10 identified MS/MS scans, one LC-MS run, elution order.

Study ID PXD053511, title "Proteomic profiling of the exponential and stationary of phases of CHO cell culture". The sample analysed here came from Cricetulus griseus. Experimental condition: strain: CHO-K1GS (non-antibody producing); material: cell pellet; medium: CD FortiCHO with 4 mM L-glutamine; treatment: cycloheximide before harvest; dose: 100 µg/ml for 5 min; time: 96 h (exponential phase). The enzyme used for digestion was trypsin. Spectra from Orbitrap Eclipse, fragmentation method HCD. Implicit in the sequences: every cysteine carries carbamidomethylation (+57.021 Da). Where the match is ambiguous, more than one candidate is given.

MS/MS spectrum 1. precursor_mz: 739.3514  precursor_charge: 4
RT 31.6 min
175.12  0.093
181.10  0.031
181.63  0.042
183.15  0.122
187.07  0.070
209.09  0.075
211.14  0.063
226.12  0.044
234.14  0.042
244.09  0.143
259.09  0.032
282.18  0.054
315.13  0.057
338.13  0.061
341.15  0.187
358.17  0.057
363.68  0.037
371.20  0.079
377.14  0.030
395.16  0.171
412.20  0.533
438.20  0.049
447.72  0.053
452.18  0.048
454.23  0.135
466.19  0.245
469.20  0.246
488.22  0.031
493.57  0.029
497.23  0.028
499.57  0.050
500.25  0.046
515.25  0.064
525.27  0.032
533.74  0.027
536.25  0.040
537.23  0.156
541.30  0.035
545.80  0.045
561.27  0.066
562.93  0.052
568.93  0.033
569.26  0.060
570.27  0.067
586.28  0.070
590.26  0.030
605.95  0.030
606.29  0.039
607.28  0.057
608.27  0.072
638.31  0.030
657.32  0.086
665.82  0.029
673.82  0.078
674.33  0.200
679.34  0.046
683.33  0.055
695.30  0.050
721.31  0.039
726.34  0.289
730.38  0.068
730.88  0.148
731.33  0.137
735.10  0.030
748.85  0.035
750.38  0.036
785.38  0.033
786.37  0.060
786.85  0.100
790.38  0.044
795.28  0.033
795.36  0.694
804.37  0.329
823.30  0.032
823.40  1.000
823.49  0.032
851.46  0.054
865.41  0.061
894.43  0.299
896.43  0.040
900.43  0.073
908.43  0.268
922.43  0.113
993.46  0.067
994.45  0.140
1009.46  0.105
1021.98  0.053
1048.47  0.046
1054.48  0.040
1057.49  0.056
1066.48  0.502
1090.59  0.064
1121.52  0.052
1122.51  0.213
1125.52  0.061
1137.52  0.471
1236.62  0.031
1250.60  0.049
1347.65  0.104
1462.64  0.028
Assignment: QPEGAAAKEEQPGADQPLAGDAPPEEHSK
Match confidence: 0.90
PTMs: none; Mass error: +2.5 ppm; Matched intensity: 81%; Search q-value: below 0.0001; Neutral mass: 2953.376 Da
Ions assigned:
183.15: internal-PL-CO
187.07: internal-EG
209.09: b2-NH3
211.14: internal-PL
226.12: b2
234.14: y2
244.09: internal-DQ
259.09: internal-EE
282.18: internal-PLA
315.13: internal-ADQ
338.13: b3-NH3
341.15: internal-DQP
363.68: y6²⁺
371.20: y3
395.16: b4-NH3
412.20: y7²⁺
447.72: y8²⁺
454.23: internal-DQPL
466.19: b5-NH3
469.20: internal-PGADQ
497.23: b10-H2O²⁺
500.25: y4
515.25: internal-KEEQ
525.27: internal-PLAGDA
533.74: y10²⁺
536.25: b6-H2O
537.23: b6-NH3
561.27: b11-H2O²⁺
569.26: y11²⁺
570.27: b11²⁺
590.26: internal-PPEEH
605.95: y18³⁺
606.29: y18³⁺+i
607.28: b7-H2O
608.27: b7-NH3
673.82: b14-H2O²⁺
674.33: y13²⁺
726.34: y6
731.33: b15-H2O²⁺
735.10: precursor-NH3⁴⁺
795.36: b16-H2O²⁺
804.37: b16²⁺
823.40: y7
865.41: b9-NH3
894.43: y8
900.43: b18-H2O²⁺
908.43: y18²⁺
993.46: b10-H2O
994.45: b10-NH3
1009.46: y9
1021.98: b21-H2O²⁺
1048.47: y10-H2O
1057.49: b22-H2O²⁺
1066.48: y10
1121.52: b11-H2O
1122.51: b11-NH3
1137.52: y11
1250.60: y12
1347.65: y13
1462.64: b15-NH3

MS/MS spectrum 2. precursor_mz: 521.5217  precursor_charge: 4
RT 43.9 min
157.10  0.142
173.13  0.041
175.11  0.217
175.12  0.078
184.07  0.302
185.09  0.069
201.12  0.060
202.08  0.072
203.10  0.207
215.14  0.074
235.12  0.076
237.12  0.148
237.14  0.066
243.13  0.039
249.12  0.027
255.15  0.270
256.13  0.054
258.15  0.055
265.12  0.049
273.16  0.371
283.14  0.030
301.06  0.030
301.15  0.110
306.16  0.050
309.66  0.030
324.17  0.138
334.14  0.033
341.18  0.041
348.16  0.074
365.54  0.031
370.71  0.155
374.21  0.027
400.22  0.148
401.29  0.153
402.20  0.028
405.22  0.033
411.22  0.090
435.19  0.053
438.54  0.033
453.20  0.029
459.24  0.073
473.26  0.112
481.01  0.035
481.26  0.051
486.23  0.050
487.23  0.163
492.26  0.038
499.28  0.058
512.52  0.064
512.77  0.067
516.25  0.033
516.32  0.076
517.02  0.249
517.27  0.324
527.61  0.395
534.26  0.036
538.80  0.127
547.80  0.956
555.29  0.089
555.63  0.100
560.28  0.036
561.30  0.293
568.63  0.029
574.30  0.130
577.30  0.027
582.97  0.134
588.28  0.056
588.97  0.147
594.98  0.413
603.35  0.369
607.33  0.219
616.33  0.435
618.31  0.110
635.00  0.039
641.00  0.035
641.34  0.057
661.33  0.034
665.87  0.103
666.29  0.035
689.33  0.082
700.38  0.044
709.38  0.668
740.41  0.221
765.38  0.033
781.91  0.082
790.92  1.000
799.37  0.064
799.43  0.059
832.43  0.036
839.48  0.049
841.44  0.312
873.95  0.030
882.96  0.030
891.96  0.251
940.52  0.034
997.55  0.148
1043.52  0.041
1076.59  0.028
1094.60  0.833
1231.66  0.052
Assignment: GSGVTTYSVHPGTVHSDLIR
Match confidence: 0.99
PTMs: none; Mass error: +4.0 ppm; Matched intensity: 81%; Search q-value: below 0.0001; Neutral mass: 2082.058 Da
Ions assigned:
157.10: internal-GV
173.13: internal-VT-CO
175.11: internal-TT-CO
175.12: y1
184.07: b3-H2O
185.09: internal-TT-H2O
201.12: internal-VT
202.08: b3
203.10: internal-TT
235.12: internal-HP
237.12: internal-TY-CO
237.14: internal-VH
256.13: internal-PGT
258.15: internal-GVT
265.12: internal-TY
273.16: a4
283.14: b4-H2O
301.15: b4
306.16: internal-SVH-H2O
324.17: internal-SVH
365.54: y10³⁺
370.71: y6²⁺
374.21: a5
401.29: y3
402.20: b5
411.22: y11³⁺
453.20: internal-TTYS
473.26: y13³⁺
486.23: b10-H2O²⁺
487.23: internal-YSVH
492.26: internal-PGTVH
499.28: y9²⁺
516.32: y4
517.02: precursor-H2O⁴⁺
517.27: precursor-NH3⁴⁺
527.61: y14³⁺
538.80: y10-H2O²⁺
547.80: y10²⁺
561.30: y15³⁺
594.98: y16³⁺
603.35: y5
607.33: y11-H2O²⁺
616.33: y11²⁺
665.87: y12²⁺
700.38: y13-H2O²⁺
709.38: y13²⁺
740.41: y6
781.91: y14-H2O²⁺
790.92: y14²⁺
832.43: y15-H2O²⁺
839.48: y7
841.44: y15²⁺
882.96: y16-H2O²⁺
891.96: y16²⁺
940.52: y8
997.55: y9
1076.59: y10-H2O
1094.60: y10
1231.66: y11

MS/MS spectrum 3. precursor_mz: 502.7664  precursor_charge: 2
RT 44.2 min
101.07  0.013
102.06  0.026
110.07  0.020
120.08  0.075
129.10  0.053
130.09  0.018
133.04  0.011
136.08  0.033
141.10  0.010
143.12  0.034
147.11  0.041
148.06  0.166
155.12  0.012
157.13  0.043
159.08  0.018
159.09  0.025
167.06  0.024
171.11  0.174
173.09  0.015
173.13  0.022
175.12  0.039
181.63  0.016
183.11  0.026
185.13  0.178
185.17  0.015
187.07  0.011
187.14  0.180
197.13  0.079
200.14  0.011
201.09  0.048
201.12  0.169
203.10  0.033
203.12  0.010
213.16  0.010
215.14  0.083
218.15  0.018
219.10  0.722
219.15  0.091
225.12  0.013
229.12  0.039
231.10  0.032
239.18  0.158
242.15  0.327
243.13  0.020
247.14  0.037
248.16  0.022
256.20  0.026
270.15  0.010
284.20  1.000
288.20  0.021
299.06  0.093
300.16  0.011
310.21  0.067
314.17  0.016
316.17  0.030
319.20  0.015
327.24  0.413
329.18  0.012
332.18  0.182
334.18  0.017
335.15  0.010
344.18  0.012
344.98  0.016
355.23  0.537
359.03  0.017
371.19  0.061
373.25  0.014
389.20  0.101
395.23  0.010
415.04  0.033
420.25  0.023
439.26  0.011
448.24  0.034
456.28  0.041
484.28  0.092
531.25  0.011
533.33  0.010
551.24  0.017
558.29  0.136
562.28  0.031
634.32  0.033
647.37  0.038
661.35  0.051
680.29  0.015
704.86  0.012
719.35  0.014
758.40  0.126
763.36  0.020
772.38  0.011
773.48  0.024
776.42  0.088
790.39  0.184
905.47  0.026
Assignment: TIEVNLCR
Match confidence: 0.90
PTMs: only the fixed ones; Mass error: +6.1 ppm; Matched intensity: 10%; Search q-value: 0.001; Protein match: Large ribosomal subunit protein bL32m (Mrpl32, A0A8C2MA28); Residues: 90-97; Neutral mass: 1003.518 Da
Ions assigned:
102.06: imm(E)
133.04: imm(C(cam))
175.12: y1
187.14: a2
197.13: b2-H2O
215.14: b2
335.15: y2
344.18: b3
562.28: y4
661.35: y5
772.38: y6-H2O
790.39: y6
Likely interfering peptide: DLENLTATK (2+), giving y1 147.11, b2 229.12, y2 248.16, y3 319.20, y4 420.25, y5 533.33, y6 647.37, y7 776.42

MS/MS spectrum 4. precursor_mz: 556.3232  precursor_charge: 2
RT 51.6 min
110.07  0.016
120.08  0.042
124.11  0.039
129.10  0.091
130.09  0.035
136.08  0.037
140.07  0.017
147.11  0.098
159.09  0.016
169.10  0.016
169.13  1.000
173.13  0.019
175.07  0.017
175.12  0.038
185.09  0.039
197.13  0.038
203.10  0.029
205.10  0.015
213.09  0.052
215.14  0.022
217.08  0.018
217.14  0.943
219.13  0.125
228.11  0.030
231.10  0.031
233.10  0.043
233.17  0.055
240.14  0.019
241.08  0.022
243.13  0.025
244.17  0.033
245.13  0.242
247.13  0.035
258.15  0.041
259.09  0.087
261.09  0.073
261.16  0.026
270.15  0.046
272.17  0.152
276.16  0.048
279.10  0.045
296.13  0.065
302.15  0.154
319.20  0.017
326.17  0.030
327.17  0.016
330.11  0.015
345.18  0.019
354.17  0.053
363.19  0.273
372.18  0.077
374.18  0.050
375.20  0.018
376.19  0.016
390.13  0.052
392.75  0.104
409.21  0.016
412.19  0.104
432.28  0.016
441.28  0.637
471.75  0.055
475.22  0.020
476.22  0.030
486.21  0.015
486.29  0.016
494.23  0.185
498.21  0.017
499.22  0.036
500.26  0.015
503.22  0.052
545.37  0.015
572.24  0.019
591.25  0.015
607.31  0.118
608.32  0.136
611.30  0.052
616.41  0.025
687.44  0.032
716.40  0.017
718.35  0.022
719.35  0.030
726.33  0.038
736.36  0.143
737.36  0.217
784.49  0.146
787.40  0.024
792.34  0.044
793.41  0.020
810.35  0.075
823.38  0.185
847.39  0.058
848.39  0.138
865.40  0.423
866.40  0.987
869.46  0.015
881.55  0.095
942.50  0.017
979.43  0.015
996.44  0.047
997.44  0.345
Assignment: ETPPAALLTAK
Match confidence: 0.90
PTMs: none; Mass error: +3.0 ppm; Matched intensity: 15%; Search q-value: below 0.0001; Neutral mass: 1110.632 Da
Ions assigned:
129.10: y1-H2O
130.09: y1-NH3
147.11: y1
203.10: a2
213.09: b2-H2O
231.10: b2
319.20: y3
392.75: y8²⁺
441.28: y9²⁺
545.37: y5
616.41: y6
687.44: y7
784.49: y8
881.55: y9
Likely interfering peptide: LMEEIMSEK (2+), giving b2 245.13, y2 276.16, y3 363.19, b3 374.18, y4 494.23, b4 503.22, y5 607.31, y6 736.36, y7 865.40, y8 996.44

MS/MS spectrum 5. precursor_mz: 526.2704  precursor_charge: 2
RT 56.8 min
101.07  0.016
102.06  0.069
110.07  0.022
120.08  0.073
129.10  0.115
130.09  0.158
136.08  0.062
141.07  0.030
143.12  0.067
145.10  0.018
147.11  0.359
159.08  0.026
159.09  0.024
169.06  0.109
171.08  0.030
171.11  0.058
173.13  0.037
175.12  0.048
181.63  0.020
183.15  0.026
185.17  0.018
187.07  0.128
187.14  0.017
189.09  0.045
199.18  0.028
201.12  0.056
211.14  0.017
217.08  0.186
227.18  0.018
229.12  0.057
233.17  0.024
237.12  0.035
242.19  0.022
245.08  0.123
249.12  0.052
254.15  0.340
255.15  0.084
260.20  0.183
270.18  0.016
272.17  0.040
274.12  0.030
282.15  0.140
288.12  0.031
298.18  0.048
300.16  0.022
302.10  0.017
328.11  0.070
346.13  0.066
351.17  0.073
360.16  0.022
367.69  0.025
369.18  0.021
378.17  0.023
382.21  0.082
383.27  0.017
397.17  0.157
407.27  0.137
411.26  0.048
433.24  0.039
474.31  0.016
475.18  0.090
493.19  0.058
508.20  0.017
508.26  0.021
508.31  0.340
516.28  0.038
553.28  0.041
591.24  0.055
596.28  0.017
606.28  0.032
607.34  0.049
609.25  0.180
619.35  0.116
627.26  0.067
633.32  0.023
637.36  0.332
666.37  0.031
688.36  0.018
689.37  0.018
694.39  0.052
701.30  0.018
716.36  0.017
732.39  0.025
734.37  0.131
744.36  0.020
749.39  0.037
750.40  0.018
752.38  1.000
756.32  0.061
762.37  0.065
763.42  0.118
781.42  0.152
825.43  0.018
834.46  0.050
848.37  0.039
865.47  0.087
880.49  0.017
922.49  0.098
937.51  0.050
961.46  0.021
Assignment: EGIDETFIK
Match confidence: 0.99
PTMs: none; Mass error: +2.8 ppm; Matched intensity: 61%; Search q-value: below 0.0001; Protein match: HEAT repeat-containing protein 1 (Heatr1, A0A8C2MP98); Residues: 511-519; Neutral mass: 1050.526 Da
Ions assigned:
102.06: a1
120.08: imm(F)
129.10: y1-H2O
130.09: y1-NH3
143.12: internal-GI-CO
147.11: y1
159.08: a2
169.06: b2-H2O
171.11: internal-GI
187.07: b2
201.12: internal-ID-CO
229.12: internal-ID
242.19: y2-H2O
245.08: internal-DE
249.12: internal-TF
260.20: y2
282.15: b3-H2O
300.16: b3
328.11: internal-DET-H2O
346.13: internal-DET
360.16: internal-ETF-H2O
367.69: y6-H2O²⁺
378.17: internal-ETF
397.17: b4-H2O
407.27: y3
433.24: y7²⁺
493.19: internal-DETF
508.31: y4
619.35: y5-H2O
627.26: b6-H2O
637.36: y5
734.37: y6-H2O
752.38: y6
865.47: y7
922.49: y8
Likely interfering peptide: TDAPLMQFK (2+), giving b2 217.08, b3 288.12, y4 553.28, y5 666.37, y6 763.42, y7 834.46

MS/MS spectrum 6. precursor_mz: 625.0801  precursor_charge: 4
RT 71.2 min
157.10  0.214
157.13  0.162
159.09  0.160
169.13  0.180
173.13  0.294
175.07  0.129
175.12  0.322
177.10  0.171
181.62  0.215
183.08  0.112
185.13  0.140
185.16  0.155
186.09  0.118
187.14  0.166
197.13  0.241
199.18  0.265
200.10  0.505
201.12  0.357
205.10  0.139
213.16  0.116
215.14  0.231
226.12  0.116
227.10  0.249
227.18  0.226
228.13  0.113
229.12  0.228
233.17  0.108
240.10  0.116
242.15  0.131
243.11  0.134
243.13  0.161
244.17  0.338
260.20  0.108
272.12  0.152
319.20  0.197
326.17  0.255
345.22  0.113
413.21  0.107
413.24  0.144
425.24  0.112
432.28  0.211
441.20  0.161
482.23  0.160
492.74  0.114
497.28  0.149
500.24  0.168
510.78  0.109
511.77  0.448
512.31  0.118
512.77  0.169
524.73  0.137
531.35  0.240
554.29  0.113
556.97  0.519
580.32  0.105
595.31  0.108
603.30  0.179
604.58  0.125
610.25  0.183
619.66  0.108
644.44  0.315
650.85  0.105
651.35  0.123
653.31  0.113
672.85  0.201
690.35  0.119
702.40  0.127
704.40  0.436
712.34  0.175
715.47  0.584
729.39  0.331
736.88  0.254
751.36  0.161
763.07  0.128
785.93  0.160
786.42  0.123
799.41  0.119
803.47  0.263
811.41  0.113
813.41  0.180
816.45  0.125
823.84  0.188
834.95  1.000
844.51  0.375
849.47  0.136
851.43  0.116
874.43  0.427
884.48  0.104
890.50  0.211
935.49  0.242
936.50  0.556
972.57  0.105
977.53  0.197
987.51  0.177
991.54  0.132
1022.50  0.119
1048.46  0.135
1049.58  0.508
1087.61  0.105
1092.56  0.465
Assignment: QIWSGSAVPVEDLKLPTDEEKR
Match confidence: 0.90
PTMs: none; Mass error: +2.1 ppm; Matched intensity: 17%; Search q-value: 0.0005; Neutral mass: 2496.291 Da
Ions assigned:
159.09: imm(W)
175.12: y1
242.15: b2
556.97: y14³⁺
712.34: b7-H2O
736.88: y12²⁺
786.42: y13²⁺
811.41: b8-H2O
834.95: y14²⁺
874.43: y7
884.48: y15²⁺
987.51: y8

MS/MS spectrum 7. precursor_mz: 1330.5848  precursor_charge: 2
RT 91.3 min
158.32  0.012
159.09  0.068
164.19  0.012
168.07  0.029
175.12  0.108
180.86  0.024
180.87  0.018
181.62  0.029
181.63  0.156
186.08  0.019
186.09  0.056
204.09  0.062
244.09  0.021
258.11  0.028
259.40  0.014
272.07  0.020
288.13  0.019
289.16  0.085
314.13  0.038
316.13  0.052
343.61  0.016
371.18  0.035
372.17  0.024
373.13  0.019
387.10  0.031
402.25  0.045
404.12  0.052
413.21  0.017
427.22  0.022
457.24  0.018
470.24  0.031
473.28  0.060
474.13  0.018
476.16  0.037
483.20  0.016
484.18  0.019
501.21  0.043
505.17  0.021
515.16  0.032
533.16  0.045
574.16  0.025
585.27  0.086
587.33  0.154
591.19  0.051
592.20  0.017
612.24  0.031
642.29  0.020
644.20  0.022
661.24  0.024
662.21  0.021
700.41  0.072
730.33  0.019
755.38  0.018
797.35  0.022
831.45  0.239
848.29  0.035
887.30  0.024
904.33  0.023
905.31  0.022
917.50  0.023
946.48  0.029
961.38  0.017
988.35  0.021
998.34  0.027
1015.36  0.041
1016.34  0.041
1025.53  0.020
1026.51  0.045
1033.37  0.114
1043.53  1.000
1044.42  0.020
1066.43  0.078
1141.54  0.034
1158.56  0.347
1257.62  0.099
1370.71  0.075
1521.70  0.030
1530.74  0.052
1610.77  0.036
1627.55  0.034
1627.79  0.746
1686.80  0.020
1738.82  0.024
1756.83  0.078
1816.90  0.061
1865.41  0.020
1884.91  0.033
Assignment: GQWECDQEPCLVDPDMINAINR
Match confidence: 0.99
PTMs: only the fixed ones; Mass error: +3.2 ppm; Matched intensity: 79%; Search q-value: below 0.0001; Protein match: Tubulointerstitial nephritis antigen-like (Tinagl1, G3H1W4); Residues: 130-151; Neutral mass: 2659.155 Da
Ions assigned:
159.09: imm(W)
175.12: y1
186.09: b2
244.09: internal-DQ
258.11: internal-QE
288.13: internal-WE-CO
289.16: y2
316.13: internal-WE
371.18: internal-PCL
372.17: b3
373.13: internal-DQE
402.25: y3
404.12: internal-CDQ
413.21: internal-NAIN
470.24: internal-PCLV
473.28: y4
476.16: internal-WEC
483.20: b4-H2O
484.18: b4-NH3
501.21: b4
533.16: internal-ECDQ
585.27: internal-PCLVD
587.33: y5
591.19: internal-WECD
642.29: internal-PDMINA
661.24: b5
700.41: y6
831.45: y7
887.30: b7-NH3
904.33: b7
946.48: y8
1015.36: b8-H2O
1016.34: b8-NH3
1026.51: y9-NH3
1033.37: b8
1043.53: y9
1141.54: y10-NH3
1158.56: y10
1257.62: y11
1370.71: y12
1530.74: y13
1610.77: y14-NH3
1627.79: y14
1738.82: y15-H2O
1756.83: y15
1884.91: y16

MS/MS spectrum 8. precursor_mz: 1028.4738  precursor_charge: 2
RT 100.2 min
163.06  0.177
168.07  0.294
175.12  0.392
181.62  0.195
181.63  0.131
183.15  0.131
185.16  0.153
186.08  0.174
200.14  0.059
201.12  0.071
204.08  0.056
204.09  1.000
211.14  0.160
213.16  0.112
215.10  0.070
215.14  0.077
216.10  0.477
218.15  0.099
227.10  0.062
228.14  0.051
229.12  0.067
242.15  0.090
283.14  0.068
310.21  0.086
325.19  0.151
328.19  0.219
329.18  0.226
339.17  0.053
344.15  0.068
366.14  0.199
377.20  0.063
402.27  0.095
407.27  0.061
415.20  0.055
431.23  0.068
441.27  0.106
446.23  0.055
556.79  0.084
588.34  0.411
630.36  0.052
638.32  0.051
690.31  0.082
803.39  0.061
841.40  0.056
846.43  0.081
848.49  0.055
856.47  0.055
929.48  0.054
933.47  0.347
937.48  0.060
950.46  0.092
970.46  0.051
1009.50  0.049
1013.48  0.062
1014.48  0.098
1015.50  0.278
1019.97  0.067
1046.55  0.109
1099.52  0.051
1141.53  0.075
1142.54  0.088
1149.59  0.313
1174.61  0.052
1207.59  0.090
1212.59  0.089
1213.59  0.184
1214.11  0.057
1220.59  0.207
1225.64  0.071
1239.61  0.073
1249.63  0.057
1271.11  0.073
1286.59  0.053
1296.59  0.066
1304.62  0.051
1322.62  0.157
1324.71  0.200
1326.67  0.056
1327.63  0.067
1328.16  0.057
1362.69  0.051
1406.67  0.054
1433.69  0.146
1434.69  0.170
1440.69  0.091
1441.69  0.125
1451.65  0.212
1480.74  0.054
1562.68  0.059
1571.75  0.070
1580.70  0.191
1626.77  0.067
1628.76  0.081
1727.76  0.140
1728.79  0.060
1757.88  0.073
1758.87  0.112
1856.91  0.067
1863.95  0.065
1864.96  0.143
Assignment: TNLFEEDDDEADLFAIAK
Match confidence: 0.99
PTMs: none; Mass error: +0.5 ppm; Matched intensity: 16%; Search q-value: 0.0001; Protein match: WASH complex subunit 2 (Washc2, Q91Y25); Residues: 644-661; Neutral mass: 2054.933 Da
Ions assigned:
200.14: y2-H2O
201.12: y2-NH3
216.10: b2
218.15: y2
329.18: b3
402.27: y4
848.49: y8
1019.97: precursor-NH3²⁺
1207.59: y11
1322.62: y12
1451.65: y13
1562.68: y14-H2O
1580.70: y14
1727.76: y15

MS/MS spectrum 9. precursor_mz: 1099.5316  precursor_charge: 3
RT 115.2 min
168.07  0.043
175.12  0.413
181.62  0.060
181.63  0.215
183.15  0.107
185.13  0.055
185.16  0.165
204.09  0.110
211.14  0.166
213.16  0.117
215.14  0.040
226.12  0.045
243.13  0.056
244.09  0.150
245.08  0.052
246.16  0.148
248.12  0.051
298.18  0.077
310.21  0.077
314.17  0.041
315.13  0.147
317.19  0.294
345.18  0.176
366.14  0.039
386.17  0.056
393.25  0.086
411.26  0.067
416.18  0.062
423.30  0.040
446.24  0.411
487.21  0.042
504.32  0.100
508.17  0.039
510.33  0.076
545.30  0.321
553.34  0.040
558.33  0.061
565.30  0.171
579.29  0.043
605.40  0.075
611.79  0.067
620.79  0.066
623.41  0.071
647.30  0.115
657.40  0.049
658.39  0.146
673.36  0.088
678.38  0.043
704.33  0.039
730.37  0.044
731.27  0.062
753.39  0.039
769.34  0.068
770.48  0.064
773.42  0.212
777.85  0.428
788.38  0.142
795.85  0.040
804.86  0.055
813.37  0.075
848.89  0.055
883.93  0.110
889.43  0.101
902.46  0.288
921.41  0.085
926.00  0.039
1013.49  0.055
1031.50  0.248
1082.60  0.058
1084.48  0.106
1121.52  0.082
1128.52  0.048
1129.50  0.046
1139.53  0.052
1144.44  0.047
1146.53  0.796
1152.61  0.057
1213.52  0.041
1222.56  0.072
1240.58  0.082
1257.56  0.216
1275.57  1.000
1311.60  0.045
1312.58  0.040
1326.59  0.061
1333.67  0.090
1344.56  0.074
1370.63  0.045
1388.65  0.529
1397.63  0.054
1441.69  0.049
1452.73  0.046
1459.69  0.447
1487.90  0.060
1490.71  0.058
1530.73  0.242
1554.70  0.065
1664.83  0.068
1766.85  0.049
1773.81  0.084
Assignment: VIPISLFDDTSYTANEAALEDEEDIVEAAR
Match confidence: 0.99
PTMs: none; Mass error: +3.3 ppm; Matched intensity: 66%; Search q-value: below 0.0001; Neutral mass: 3295.573 Da
Ions assigned:
175.12: y1
183.15: internal-IP-CO
185.13: internal-AL
185.16: a2
211.14: internal-IP
213.16: b2
215.14: internal-LE-CO
243.13: internal-LE
244.09: internal-NE
245.08: internal-ED
246.16: y2
298.18: internal-PIS
310.21: b3
314.17: internal-ALE
315.13: internal-ANE
317.19: y3
386.17: internal-ANEA
411.26: internal-IPIS
416.18: internal-TANE
423.30: b4
446.24: y4
510.33: b5
545.30: y5
558.33: internal-PISLF
605.40: b6-H2O
623.41: b6
658.39: y6
673.36: internal-PISLFD
770.48: b7
773.42: y7
902.46: y8
1013.49: y9-H2O
1031.50: y9
1128.52: y10-H2O
1129.50: y10-NH3
1146.53: y10
1257.56: y11-H2O
1275.57: y11
1333.67: b12-H2O
1370.63: y12-H2O
1388.65: y12
1441.69: y13-H2O
1452.73: b13
1459.69: y13
1530.73: y14
1766.85: b16
1773.81: y16

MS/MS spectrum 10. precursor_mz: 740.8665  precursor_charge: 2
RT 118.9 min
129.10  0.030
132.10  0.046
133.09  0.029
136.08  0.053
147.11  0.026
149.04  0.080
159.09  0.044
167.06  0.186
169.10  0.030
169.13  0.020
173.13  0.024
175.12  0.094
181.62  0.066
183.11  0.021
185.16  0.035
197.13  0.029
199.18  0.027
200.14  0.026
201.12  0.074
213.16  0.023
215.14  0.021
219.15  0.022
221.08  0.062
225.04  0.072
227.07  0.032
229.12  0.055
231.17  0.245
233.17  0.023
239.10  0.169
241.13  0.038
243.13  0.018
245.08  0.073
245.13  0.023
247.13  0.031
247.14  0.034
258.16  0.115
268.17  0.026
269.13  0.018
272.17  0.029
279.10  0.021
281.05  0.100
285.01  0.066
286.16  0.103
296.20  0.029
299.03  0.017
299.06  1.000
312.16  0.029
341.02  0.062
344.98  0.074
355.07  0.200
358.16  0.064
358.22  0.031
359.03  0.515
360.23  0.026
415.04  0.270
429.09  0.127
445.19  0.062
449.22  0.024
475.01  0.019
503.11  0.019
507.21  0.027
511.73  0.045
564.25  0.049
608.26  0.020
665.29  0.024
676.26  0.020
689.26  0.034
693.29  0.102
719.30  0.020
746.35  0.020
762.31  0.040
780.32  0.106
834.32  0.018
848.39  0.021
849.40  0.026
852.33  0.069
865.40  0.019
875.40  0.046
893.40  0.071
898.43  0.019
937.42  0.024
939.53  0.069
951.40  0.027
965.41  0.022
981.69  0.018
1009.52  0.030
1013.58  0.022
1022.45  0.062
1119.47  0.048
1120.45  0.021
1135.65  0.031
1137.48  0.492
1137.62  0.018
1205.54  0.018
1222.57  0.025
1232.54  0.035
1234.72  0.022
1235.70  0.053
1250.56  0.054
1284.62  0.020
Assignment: WVYDESLEDIVL
Match confidence: 0.99
PTMs: none; Mass error: +3.5 ppm; Matched intensity: 29%; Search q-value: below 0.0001; Neutral mass: 1479.718 Da
Ions assigned:
132.10: y1
136.08: imm(Y)
159.09: imm(W)
213.16: y2-H2O
231.17: y2
258.16: a2
286.16: b2
358.16: internal-LED
445.19: internal-DESL
449.22: b3
507.21: internal-VYDE
564.25: b4
665.29: a5
693.29: b5
762.31: b6-H2O
780.32: b6
875.40: b7-H2O
893.40: b7
1022.45: b8
1119.47: b9-H2O
1137.48: b9
1222.57: a10
1232.54: b10-H2O
1250.56: b10